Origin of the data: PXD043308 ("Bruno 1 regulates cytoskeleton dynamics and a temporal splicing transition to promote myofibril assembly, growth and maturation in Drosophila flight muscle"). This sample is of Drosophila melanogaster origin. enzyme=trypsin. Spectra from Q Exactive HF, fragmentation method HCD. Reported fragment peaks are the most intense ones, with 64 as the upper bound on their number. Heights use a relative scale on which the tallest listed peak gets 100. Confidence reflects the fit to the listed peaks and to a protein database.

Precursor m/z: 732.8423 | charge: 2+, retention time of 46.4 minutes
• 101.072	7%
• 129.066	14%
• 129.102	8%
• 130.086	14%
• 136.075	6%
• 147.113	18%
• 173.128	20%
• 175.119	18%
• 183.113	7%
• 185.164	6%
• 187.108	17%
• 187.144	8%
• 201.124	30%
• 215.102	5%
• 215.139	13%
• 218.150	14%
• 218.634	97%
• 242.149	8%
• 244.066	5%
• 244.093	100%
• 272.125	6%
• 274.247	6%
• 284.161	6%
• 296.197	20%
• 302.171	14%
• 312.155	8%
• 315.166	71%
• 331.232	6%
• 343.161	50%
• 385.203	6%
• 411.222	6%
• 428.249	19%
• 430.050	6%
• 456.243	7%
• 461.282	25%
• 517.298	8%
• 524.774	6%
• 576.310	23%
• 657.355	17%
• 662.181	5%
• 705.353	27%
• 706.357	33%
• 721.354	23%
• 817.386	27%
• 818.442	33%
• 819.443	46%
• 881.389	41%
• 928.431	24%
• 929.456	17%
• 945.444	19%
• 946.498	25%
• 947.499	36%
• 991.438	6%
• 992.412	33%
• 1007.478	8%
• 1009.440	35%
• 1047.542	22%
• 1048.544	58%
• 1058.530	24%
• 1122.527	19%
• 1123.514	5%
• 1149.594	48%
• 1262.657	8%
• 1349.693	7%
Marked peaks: 147.113 y1, 218.150 y2, 331.232 y3, 517.298 y5, 721.354 y7, 881.389 y8, 1009.440 y9, 1122.527 y10, 129.066 b2, 244.093 b3, 343.161 b4, 456.243 b5, 129.102 y1-H2O, 130.086 y1-NH3, 201.124 y2-NH3, 428.249 y4-H2O, 657.355 y7-CH4SO, 817.386 y8-CH4SO, 945.444 y9-CH4SO, 991.438 y9-H2O, 992.412 y9-NH3, 1058.530 y10-CH4SO, 101.072 a2, 315.166 a4, 272.125 internal GDV
Peptide: AGDVIQC[+57.0215]GM[+15.9949]ADLAK [confident]
Mods: carbamidomethylation on C7 and oxidation on M9
Monoisotopic mass: 1463.6749 Da
Mass error: -3.3 ppm
Intensity explained: 45%
Bonds covered: 10 of 13
Precursor neutral mass: 1463.670 Da